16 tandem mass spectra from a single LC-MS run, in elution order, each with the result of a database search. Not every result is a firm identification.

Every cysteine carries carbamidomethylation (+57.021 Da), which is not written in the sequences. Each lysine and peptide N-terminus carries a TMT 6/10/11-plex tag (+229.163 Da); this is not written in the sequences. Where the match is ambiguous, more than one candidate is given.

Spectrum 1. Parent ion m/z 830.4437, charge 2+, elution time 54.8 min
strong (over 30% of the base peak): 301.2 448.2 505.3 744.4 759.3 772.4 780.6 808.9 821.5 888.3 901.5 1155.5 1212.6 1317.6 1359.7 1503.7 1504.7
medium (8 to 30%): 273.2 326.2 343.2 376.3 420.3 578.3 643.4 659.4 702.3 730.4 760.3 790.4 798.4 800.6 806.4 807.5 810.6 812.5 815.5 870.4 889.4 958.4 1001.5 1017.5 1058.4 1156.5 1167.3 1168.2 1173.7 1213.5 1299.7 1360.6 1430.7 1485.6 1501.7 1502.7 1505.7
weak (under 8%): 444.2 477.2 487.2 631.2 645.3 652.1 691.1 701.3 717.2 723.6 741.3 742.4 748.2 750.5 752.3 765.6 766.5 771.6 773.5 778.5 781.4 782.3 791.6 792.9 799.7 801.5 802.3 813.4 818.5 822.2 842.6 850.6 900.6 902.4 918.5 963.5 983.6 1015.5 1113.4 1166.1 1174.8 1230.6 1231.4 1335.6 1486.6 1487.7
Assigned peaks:
343.2,y_3 +PAR
645.3,y_7
702.3,y_8 +G
759.3,y_9 +G
888.3,y_10 +Q[+0.9840]
1001.5,y_11 +L
1058.4,y_12 +G
1155.5,y_13 +P
578.3,y_13 2+
1212.6,y_14 +G
1359.7,y_15 +F
301.2,b_1 +A
448.2,b_2 +F
505.3,b_3 +G
659.4,b_5 +PG
772.4,b_6 +L
901.5,b_7 +Q[+0.9840]
958.4,b_8 +G
1015.5,b_9 +G
1173.7,b_11 +SA
1230.6,b_12 +G
1317.6,b_13 +S
1485.6,b_15 +PA
326.2,y_3-NH3
741.3,y_9-H2O
742.4,y_9-NH3
870.4,y_10-H2O
1299.7,b_13-H2O
273.2,a_1
420.3,a_2
477.2,a_3
744.4,a_6
821.5,p-H2O 2+
760.3,y_9 isotope
773.5,b_6 isotope
889.4,y_10 isotope
902.4,b_7 isotope
1174.8,b_11 isotope
1213.5,y_14 isotope
1231.4,b_12 isotope
1360.6,y_15 isotope
1486.6,b_15 isotope
Top hit: AFGPGLQ[+0.9840]GGSAGSPAR
Confidence: firm
Elemental formula: C69[13C]4H115N20[15N]O23

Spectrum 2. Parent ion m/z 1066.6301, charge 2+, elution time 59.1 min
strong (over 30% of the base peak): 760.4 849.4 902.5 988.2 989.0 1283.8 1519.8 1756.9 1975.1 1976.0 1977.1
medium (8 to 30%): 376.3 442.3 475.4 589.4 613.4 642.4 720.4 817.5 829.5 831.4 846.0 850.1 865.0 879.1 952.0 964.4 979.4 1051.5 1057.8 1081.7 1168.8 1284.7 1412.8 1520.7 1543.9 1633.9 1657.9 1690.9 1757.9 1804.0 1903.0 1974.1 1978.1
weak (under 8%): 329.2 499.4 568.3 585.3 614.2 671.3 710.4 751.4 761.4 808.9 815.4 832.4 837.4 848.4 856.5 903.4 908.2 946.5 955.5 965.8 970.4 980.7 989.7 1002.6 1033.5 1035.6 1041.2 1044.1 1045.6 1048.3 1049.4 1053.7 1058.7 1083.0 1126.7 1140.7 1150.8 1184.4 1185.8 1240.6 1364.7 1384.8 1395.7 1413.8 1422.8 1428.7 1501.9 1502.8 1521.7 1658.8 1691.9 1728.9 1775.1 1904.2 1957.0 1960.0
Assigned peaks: none
Top hit: unidentified

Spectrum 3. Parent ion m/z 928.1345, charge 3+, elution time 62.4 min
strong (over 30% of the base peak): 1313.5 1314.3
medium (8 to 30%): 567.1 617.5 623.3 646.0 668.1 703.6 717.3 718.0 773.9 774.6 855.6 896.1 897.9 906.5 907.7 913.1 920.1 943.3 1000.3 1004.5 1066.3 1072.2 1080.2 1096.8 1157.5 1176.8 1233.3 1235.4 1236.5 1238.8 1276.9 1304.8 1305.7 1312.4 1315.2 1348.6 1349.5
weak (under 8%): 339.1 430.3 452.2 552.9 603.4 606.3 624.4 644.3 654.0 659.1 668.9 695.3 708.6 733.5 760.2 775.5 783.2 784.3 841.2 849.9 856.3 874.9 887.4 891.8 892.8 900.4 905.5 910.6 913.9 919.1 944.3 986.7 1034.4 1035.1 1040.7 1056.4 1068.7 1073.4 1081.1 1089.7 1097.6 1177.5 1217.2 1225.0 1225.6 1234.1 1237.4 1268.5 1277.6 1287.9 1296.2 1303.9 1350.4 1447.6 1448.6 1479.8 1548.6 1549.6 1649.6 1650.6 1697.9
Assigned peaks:
623.3,y_5
783.2,y_6 +C
943.3,y_7 +C
1072.2,y_8 +E
1235.4,y_9 +Y
1348.6,y_10 +L
1447.6,y_11 +V
1548.6,y_12 +T
1649.6,y_13 +T
1096.8,y_16 2+ +GQK
1176.8,y_17 2+ +C
1233.3,y_18 2+ +I
430.3,b_2 +SI
567.1,b_6 2+
617.5,b_7 2+ +T
668.1,b_8 2+ +T
717.3,b_9 2+ +V
773.9,b_10 2+ +L
855.6,b_11 2+ +Y
920.1,b_12 2+ +E
1000.3,b_13 2+ +C
1080.2,b_14 2+ +C
1157.5,b_16 2+ +PG
1238.8,b_17 2+ +Y
606.3,y_5-NH3
624.4,y_5 isotope
784.3,y_6 isotope
944.3,y_7 isotope
1073.4,y_8 isotope
1236.5,y_9 isotope
1349.5,y_10 isotope
1448.6,y_11 isotope
1549.6,y_12 isotope
1650.6,y_13 isotope
Top hit: SICGQKTTVLYECCPGYMR isolated at M+1
Confidence: firm
Elemental formula: C113[13C]8H195N29[15N]2O35S4

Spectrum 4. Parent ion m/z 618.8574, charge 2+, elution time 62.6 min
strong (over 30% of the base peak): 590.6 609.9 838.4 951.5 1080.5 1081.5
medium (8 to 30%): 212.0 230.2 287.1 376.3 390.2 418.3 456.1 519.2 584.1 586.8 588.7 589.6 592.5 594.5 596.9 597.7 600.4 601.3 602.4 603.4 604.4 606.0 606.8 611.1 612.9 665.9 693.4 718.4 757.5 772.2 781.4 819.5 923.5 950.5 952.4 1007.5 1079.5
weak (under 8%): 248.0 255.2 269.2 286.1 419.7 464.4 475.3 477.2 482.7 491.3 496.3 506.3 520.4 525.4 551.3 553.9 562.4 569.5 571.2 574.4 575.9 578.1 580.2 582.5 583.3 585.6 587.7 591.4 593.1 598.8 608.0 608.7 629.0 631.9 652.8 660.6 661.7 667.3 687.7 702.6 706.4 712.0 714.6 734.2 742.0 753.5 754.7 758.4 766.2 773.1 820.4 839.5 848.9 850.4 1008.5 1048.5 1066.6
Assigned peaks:
286.1,y_2 +PR[+14.0157]
456.1,y_4 +GL
718.4,y_6 +VY
819.5,y_7 +T
950.5,y_8 +M
287.1,b_1 +G
418.3,b_2 +M
519.2,b_3 +T
781.4,b_5 +VY
838.4,b_6 +G
951.5,b_7 +L
1048.5,b_8 +P
269.2,y_2-NH3
390.2,a_2
491.3,a_3
923.5,a_7
609.9,p-H2O 2+
520.4,b_3 isotope
839.5,b_6 isotope
952.4,b_7 isotope
Top hit: GMTVYGLPR[+14.0157]
Confidence: good
Elemental formula: C53[13C]4H94N13[15N]O14S

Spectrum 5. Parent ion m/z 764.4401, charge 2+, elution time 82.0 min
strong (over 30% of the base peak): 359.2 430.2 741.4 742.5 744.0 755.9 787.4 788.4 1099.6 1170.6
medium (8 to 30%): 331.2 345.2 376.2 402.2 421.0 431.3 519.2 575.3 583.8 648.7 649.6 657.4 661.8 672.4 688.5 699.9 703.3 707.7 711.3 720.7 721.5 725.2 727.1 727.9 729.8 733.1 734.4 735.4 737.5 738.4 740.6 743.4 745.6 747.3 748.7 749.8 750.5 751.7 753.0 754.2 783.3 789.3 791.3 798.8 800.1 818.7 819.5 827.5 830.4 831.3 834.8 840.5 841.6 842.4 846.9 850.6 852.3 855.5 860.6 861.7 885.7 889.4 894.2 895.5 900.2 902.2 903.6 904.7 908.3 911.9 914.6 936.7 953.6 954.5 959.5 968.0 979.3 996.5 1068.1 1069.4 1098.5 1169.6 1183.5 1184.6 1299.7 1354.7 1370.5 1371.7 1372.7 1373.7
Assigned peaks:
345.2,y_3 +IGR
575.3,y_5 +TQ[+0.9840]
688.5,y_6 +L
787.4,y_7 +V
1098.5,y_10 +PVD
1169.6,y_11 +A
359.2,b_1 +E
430.2,b_2 +A
741.4,b_5 +PVD
840.5,b_6 +V
953.6,b_7 +L
1183.5,b_9 +TQ[+0.9840]
331.2,a_1
402.2,a_2
431.3,b_2 isotope
Top hit: EAPVDVLTQ[+0.9840]IGR
Confidence: firm
Elemental formula: C64[13C]4H115N16[15N]O22

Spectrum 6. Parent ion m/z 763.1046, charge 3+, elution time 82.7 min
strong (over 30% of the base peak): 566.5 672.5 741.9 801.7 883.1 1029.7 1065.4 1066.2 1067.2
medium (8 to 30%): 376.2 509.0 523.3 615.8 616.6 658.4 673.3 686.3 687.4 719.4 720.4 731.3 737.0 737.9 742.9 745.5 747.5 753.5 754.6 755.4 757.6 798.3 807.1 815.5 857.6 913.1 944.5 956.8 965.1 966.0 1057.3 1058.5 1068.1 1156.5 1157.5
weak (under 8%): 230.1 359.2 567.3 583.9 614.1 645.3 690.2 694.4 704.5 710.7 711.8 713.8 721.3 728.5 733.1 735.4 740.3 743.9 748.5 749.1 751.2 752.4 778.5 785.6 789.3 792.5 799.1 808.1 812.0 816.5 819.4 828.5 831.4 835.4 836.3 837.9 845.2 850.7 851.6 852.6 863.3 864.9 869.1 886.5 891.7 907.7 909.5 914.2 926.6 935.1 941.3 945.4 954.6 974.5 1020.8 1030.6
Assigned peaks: none
Top hit: not identified

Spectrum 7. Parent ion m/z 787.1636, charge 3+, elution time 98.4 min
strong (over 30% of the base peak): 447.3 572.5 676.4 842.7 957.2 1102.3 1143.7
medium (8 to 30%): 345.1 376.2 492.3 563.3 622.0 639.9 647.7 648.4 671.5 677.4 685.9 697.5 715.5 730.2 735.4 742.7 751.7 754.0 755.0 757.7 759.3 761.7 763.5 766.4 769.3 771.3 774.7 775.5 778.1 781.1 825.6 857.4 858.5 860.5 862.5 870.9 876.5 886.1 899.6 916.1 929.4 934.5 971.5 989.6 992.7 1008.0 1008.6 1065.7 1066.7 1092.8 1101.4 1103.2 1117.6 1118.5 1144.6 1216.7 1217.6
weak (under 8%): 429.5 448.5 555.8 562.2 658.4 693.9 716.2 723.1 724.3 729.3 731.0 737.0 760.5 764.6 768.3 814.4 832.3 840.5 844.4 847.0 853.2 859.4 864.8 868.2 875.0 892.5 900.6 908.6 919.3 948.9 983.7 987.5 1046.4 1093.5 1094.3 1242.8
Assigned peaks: none
Top hit: unidentified

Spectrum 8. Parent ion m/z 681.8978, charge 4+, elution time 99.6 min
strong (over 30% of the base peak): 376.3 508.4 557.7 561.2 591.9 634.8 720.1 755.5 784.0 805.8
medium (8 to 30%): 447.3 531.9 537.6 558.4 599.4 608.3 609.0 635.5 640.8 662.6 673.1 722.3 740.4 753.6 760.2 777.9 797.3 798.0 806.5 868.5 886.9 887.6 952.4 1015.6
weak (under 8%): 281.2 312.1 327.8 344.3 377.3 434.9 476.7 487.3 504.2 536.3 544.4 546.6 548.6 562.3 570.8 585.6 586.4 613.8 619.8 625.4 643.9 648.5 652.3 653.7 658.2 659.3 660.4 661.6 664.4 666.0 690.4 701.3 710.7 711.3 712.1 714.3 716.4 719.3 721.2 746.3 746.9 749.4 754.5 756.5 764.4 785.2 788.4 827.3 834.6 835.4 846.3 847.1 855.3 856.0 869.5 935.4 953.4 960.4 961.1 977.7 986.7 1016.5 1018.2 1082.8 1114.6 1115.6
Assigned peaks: none
Top hit: not identified

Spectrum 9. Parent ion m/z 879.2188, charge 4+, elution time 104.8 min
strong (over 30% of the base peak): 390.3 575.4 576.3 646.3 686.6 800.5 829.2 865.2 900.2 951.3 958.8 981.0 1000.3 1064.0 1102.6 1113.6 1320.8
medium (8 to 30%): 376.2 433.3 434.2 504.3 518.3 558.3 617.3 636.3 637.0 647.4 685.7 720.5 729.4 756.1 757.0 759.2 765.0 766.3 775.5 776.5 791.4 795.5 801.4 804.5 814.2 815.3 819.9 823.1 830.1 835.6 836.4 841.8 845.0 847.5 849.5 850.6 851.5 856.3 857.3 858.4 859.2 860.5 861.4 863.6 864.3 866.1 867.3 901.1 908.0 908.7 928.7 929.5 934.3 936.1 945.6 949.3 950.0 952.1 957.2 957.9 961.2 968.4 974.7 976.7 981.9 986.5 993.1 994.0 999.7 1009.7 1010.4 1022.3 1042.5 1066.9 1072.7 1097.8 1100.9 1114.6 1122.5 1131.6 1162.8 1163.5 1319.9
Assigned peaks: none
Top hit: not identified

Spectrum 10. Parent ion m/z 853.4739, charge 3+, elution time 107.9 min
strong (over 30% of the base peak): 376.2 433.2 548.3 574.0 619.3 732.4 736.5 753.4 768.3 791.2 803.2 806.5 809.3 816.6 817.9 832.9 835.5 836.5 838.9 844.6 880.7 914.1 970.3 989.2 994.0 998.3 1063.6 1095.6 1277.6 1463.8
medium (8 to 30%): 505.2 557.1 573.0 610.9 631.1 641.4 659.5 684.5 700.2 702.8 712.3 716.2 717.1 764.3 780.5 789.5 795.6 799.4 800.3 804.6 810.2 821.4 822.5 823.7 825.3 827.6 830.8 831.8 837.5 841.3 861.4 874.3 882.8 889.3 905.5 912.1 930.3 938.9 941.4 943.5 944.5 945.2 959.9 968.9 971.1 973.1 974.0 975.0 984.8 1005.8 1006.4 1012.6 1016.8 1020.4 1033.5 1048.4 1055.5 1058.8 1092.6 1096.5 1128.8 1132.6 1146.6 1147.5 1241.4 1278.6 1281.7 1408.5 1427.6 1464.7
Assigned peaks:
376.2,y_1 +K
433.2,y_2 +G
548.3,y_3 +N[+0.9840]
619.3,y_4 +A
732.4,y_5 +I
861.4,y_6 +E
1095.6,y_8 +PH
1281.7,y_9 +W
806.5,b_6
1033.5,b_8 +LN
1146.6,b_9 +I
574.0,b_9 2+
1277.6,b_10 +M
1463.8,b_11 +W
914.1,b_14 2+ +PHE
970.3,b_15 2+ +I
1006.4,b_16 2+ +A
1063.6,b_17 2+ +N[+0.9840]
641.4,y_9 2+ or b_5-H2O
1096.5,y_8 isotope
1278.6,b_10 isotope
1464.7,b_11 isotope
Top hit: TLGSAFLNIMWPHEIAN[+0.9840]GK
Confidence: firm
Elemental formula: C112[13C]8H186N26[15N]2O31S

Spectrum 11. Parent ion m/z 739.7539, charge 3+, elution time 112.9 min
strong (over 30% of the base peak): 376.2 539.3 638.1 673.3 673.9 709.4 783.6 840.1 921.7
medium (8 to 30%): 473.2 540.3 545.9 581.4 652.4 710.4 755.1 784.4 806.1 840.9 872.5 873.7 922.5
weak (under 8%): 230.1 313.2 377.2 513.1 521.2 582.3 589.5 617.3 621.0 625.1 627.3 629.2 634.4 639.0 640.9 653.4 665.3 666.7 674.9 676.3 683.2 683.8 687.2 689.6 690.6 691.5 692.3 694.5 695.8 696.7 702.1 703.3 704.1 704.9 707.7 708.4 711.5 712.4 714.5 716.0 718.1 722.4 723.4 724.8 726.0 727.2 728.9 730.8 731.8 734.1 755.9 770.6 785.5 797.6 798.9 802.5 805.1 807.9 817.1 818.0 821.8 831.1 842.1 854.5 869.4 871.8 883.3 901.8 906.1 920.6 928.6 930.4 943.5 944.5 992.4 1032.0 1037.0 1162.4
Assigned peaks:
376.2,y_1 +K
539.3,y_2 +Y
652.4,y_3 +I
709.4,y_4 +G
872.5,y_5 +Y
943.5,y_6 +A
545.9,b_8 2+
581.4,b_9 2+ +A
638.1,b_10 2+ +L
673.3,b_11 2+ +A
755.1,b_12 2+ +Y
783.6,b_13 2+ +G
840.1,b_14 2+ +I
921.7,b_15 2+ +Y
634.4,y_3-H2O
806.1,y_13-H2O 2+
377.2,y_1 isotope
540.3,y_2 isotope
653.4,y_3 isotope
710.4,y_4 isotope
944.5,y_6 isotope
Top hit: LMN[+0.9840]ETTAVALAYGIYK
Confidence: good
Elemental formula: C96[13C]8H167N19[15N]2O29S

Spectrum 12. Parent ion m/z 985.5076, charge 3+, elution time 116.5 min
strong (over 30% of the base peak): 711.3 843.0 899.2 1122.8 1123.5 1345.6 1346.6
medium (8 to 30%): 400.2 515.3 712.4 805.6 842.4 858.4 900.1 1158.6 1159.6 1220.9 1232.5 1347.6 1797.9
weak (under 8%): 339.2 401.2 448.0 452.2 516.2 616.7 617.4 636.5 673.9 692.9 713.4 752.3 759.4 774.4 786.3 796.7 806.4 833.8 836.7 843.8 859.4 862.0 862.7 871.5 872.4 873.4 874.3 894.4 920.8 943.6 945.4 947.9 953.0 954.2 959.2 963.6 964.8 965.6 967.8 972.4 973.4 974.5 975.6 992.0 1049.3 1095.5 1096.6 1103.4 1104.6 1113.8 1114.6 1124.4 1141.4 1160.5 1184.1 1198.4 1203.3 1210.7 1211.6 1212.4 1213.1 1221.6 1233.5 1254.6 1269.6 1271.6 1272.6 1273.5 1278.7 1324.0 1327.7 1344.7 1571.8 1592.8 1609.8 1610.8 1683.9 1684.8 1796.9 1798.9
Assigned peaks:
400.2,y_3 +PQR
515.3,y_4 +D
711.3,y_6 +PV
858.4,y_7 +F
972.4,y_8 +N
1158.6,y_10 +N[+0.9840]A
1271.6,y_11 +I
636.5,y_11 2+
692.9,y_12 2+ +L
1609.8,y_14 +PQ
805.6,y_14 2+
862.0,y_15 2+ +L
774.4,b_4
873.4,b_5 +V
1103.4,b_7 +TE
1232.5,b_8 +E
1345.6,b_9 +L
1683.9,b_12 +PQL
842.4,b_12 2+
1796.9,b_13 +I
899.2,b_13 2+
992.0,b_15 2+ +N[+0.9840]A
1122.8,b_17 2+ +NF
1220.9,b_19 2+ +PV
401.2,y_3 isotope
516.2,y_4 isotope
712.4,y_6 isotope
859.4,y_7 isotope
874.3,b_5 isotope
973.4,y_8 isotope
1159.6,y_10 isotope
1233.5,b_8 isotope
1272.6,y_11 isotope
1346.6,b_9 isotope
1610.8,y_14 isotope
1684.8,b_12 isotope
Top hit: MYSYVTEELPQLIN[+0.9840]ANFPVDPQR
Confidence: fair
Alternatives: MYSYVTEELPQLINAN[+0.9840]FPVDPQR [speculative]
Localization is not certain.

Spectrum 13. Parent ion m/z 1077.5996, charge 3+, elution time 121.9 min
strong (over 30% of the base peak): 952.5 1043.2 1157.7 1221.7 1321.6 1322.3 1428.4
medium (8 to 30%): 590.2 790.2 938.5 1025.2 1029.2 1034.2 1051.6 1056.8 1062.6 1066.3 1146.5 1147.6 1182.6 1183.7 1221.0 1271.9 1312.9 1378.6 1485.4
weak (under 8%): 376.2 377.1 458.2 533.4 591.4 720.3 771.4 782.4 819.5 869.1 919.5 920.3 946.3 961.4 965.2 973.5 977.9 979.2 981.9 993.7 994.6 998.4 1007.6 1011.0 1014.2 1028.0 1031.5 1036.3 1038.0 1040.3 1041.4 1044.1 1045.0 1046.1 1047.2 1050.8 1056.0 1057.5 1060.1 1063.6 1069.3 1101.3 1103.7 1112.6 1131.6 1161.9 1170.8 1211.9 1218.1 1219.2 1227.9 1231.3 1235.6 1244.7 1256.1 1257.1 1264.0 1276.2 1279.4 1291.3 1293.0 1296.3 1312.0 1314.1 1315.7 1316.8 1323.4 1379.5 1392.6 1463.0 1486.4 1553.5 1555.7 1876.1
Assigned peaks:
377.1,y_3 +DEN
590.2,y_5 +NV
790.2,y_7 +TV
1031.5,y_9 +LQ
1146.5,y_10 +N[+0.9840]
1025.2,y_16 2+
1256.1,y_20 2+
1312.9,y_21 2+ +L
720.3,b_4
819.5,b_5 +V
1182.6,b_8 +TYV
1043.2,b_14 2+
1157.7,b_16 2+ +N[+0.9840]L
1221.7,b_17 2+ +Q
1271.9,b_18 2+ +T
1321.6,b_19 2+ +V
1485.4,b_22 2+ +NVD
458.2,y_4-H2O
1034.2,b_14-H2O 2+
1378.6,b_20 2+ or b_10
1147.6,y_10 isotope
1183.7,b_8 isotope
Top hit: LYTLVTYVPVTTFKN[+0.9840]LQTVNVDEN
Confidence: fair
Alternatives: LYTLVTYVPVTTFKNLQ[+0.9840]TVNVDEN [speculative]
Localization is not certain.

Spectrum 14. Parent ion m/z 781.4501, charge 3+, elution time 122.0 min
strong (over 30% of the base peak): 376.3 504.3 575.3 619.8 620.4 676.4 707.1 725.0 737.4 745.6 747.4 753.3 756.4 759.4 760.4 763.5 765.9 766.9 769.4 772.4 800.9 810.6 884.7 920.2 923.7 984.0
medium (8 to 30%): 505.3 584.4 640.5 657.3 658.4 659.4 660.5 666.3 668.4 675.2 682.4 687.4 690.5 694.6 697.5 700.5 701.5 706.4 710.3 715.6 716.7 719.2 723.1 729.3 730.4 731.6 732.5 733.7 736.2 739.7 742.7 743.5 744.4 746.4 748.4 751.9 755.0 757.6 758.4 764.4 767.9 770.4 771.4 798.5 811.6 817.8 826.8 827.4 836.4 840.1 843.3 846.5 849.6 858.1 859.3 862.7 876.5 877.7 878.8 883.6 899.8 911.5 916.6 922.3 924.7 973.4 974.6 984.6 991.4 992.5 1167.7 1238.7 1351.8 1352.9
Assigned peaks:
376.3,y_1 +K
504.3,y_2 +Q
575.3,y_3 +A
690.5,y_4 +D
747.4,y_5 +G
876.5,y_6 +E
991.4,y_7 +D
710.3,y_11 2+
766.9,y_12 2+ +I
640.5,b_4
697.5,b_5 +G
810.6,b_6 +L
923.7,b_7 +I
1167.7,b_9 +N[+0.9840]E
584.4,b_9 2+
1238.7,b_10 +A
619.8,b_10 2+
1351.8,b_11 +L
676.4,b_11 2+
798.5,b_13 2+ +DE
884.7,b_15 2+ +GD
920.2,b_16 2+ +A
984.0,b_17 2+ +Q
730.4,y_5-NH3
725.0,b_12-H2O 2+
505.3,y_2 isotope
748.4,y_5 isotope
811.6,b_6 isotope
924.7,b_7 isotope
992.5,y_7 isotope
1352.9,b_11 isotope
Top hit: ILAIGLIN[+0.9840]EALDEGDAQK
Confidence: good
Elemental formula: C98[13C]8H178N22[15N]2O34

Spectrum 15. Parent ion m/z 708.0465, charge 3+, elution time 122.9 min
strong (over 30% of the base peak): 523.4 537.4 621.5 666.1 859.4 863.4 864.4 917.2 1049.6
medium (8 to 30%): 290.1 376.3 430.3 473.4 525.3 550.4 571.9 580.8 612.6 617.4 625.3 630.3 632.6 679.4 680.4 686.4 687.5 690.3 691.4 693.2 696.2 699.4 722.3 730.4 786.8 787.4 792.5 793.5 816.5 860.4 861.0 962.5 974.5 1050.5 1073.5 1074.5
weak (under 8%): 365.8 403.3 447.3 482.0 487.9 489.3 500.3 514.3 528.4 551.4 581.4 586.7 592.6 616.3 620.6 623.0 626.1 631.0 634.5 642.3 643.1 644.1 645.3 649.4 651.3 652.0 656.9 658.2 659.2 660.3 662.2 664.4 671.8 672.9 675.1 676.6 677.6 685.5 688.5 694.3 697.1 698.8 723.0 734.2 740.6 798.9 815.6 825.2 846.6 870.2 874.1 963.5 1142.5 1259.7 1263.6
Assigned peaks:
290.1,y_2 +DR
403.3,y_3 +L
550.4,y_4 +F
679.4,y_5 +E
792.5,y_6 +L
863.4,y_7 +A
962.5,y_8 +V
482.0,y_8 2+
1049.6,y_9 +S
525.3,y_9 2+
1263.6,y_11 +N[+0.9840]V
632.6,y_11 2+
489.3,b_2 +QM
617.4,b_3 +Q
730.4,b_4 +L
859.4,b_5 +E
430.3,b_5 2+
1073.5,b_7 +N[+0.9840]V
537.4,b_7 2+
580.8,b_8 2+ +S
1259.7,b_9 +V
630.3,b_9 2+
666.1,b_10 2+ +A
722.3,b_11 2+ +L
786.8,b_12 2+ +E
917.2,b_14 2+ +FL
1142.5,b_8-H2O
571.9,b_8-H2O 2+
621.5,b_9-H2O 2+
974.5,b_6 or b_15 2+
551.4,y_4 isotope
680.4,y_5 isotope
793.5,y_6 isotope
864.4,y_7 isotope
963.5,y_8 isotope
1050.5,y_9 isotope
1074.5,b_7 isotope
Top hit: QMQLEN[+0.9840]VSVALEFLDR
Confidence: firm
Elemental formula: C90[13C]4H153N22[15N]O30S

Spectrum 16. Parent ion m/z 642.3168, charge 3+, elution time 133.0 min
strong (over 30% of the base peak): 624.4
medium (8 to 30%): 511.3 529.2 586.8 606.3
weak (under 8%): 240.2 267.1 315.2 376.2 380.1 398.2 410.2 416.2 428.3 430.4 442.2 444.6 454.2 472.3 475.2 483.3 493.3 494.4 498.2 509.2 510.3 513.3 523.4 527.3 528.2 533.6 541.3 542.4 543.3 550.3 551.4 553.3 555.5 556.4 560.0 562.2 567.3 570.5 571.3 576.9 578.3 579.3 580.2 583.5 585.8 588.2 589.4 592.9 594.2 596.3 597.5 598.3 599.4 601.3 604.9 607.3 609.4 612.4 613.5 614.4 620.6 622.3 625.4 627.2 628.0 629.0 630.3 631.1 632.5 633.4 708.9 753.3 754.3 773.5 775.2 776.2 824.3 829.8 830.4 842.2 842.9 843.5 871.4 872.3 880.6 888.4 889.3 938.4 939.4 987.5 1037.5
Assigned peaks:
380.1,y_3 +LTM[+15.9949]
509.2,y_4 +E
753.3,y_6 +IM
938.4,y_8 +NA
1037.5,y_9 +V
775.2,b_5
888.4,b_6 +I
494.4,b_7 2+ +V
551.4,b_8 2+ +N
586.8,b_9 2+ +A
708.9,b_11 2+ +IM
773.5,b_12 2+ +E
622.3,y_5-H2O
624.4,y_11-H2O 2+
528.2,b_3-H2O
529.2,b_3-NH3
754.3,y_6 isotope
776.2,b_5 isotope
889.3,b_6 isotope
939.4,y_8 isotope
Top hit: NN[+0.9840]SNDIVNAIMELTM[+15.9949]
Confidence: speculative
Alternatives: NNSN[+0.9840]DIVNAIMELTM[+15.9949] [speculative]; N[+0.9840]NSNDIVNAIMELTM[+15.9949] [speculative]
Localization is not certain.

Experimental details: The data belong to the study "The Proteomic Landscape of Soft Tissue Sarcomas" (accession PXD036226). The sample comes from Homo sapiens. Recorded for this sample: material: formalin-fixed paraffin-embedded tumour tissue; clinical group: soft tissue sarcoma; mixed: 10 sarcoma patient samples plus pooled reference; fraction: high-pH fraction 05. The digestion used trypsin. The instrument was Orbitrap Fusion Lumos, and the fragmentation method was CID. Fragment m/z values are accurate only to about 0.5.